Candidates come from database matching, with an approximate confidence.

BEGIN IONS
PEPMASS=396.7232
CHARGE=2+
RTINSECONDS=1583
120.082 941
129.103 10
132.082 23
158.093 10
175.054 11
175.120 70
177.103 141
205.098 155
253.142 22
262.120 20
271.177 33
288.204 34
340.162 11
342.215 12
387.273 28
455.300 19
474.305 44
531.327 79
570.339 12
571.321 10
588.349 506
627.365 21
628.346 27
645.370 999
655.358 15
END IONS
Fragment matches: 175.120 is y1 +R, 288.204 is y2 +L, 387.273 is y3 +V, 474.305 is y4 +S, 531.327 is y5 +G, 588.349 is y6 +G, 645.370 is y7 +G, 205.098 is b2 +FG, 262.120 is b3 +G, 158.093 is y1-NH3, 271.177 is y2-NH3, 570.339 is y6-H2O, 571.321 is y6-NH3, 627.365 is y7-H2O, 628.346 is y7-NH3, 177.103 is a2, 120.082 is F immonium
Top hit: FGGGSVLR - high, 99%
Mods: none
Molecular formula: C35H57N11O10
Calculated mass: 791.4290 Da
Mass error: +3.6 ppm
Order taken from the database: none

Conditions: Organism(s): Homo sapiens. Fragmentation: HCD.